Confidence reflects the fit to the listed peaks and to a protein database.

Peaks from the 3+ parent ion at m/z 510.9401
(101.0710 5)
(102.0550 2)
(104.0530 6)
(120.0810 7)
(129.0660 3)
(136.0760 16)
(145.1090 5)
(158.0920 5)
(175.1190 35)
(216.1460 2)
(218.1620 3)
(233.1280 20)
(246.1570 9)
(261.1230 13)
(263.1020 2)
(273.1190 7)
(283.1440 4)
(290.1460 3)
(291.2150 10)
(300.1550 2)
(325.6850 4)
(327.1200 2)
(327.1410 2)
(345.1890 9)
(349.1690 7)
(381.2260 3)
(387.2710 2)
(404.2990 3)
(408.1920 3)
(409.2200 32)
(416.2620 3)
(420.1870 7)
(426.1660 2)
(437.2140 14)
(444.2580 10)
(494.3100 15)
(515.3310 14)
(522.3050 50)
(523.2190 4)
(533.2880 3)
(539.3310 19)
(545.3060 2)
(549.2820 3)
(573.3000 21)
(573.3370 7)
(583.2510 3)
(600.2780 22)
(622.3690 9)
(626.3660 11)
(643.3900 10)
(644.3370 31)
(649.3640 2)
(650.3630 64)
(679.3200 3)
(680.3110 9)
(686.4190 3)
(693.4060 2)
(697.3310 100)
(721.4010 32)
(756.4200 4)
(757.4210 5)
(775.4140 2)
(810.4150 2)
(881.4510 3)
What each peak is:
175.1190,y1
290.1460,y2
437.2140,y3
600.2780,y4
697.3310,y5
349.1690,y5^2
810.4150,y6
881.4510,y7
246.1570,b1
409.2200,b2
522.3050,b3
650.3630,b4
721.4010,b5
158.0920,y1-17
273.1190,y2-17
420.1870,y3-17
583.2510,y4-17
679.3200,y5-18
680.3110,y5-17
218.1620,a1
381.2260,a2
494.3100,a3
622.3690,a4
693.4060,a5
233.1280,int PY-28
261.1230,int PY
263.1020,int FD
408.1920,int PYF
426.1660,int YFD
523.2190,int PYFD
101.0710,imm. Q
120.0810,imm. F
136.0760,imm. Y
145.1090,whole tag
Proposed peptide: [iTRAQ4plex]-TYLQALPYFDR
Match probability: 0.99
Competing matches: none found
Chemical formula: C70[13C]3H107N16[15N]O19
Monoisotopic mass: 1529.8000 Da
Precursor mass error: -1.0 ppm
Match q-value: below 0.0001
Protein: NADH dehydrogenase [ubiquinone] iron-sulfur protein 2, mitochondrial (Ndufs2, Q91WD5)
Position in protein: 128-138
Residues whose order the peaks leave open: none

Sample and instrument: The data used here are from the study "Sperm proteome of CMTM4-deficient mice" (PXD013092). The sample comes from Mus musculus. The sample: material: sperm; itraq mix: Cmtm4 knockout and wild type. Peptides were produced with trypsin as the protease. MS/MS acquired on Q Exactive.